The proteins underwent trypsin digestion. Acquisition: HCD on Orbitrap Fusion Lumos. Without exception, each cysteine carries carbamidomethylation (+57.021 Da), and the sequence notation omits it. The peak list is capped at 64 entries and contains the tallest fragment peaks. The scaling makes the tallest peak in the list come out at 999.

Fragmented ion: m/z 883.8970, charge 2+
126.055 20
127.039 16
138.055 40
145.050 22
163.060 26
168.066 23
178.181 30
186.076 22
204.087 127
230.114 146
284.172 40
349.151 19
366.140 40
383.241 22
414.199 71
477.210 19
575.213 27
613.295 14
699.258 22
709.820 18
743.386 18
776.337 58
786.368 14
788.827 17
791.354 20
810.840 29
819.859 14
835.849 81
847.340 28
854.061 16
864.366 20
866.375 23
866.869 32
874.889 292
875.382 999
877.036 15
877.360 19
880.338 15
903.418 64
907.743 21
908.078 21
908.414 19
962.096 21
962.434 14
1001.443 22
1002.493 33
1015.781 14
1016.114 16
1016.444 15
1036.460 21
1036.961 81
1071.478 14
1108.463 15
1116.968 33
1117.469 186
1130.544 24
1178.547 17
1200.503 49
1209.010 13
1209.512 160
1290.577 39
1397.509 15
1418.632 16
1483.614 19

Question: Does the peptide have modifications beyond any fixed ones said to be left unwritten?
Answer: No modifications to list.

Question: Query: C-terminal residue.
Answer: K (lysine).

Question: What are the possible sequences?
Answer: QGYQCQVCTCVVHK
Reliability: almost certain
Other candidates: none found

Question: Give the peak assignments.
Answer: 284.172 y2, 383.241 y3, 743.386 y6, 903.418 y7, 1002.493 y8, 1130.544 y9, 1290.577 y10, 1418.632 y11, 709.820 y11^2, 791.354 y12^2, 819.859 y13^2, 349.151 b3, 477.210 b4, 864.366 b7, 1483.614 b12, 810.840 b13^2, 847.340 b7-NH3, 874.889 prec-H2O^2, 875.382 prec-NH3^2

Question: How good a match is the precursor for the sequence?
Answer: The expected m/z is 883.8922, making the error +5.4 ppm.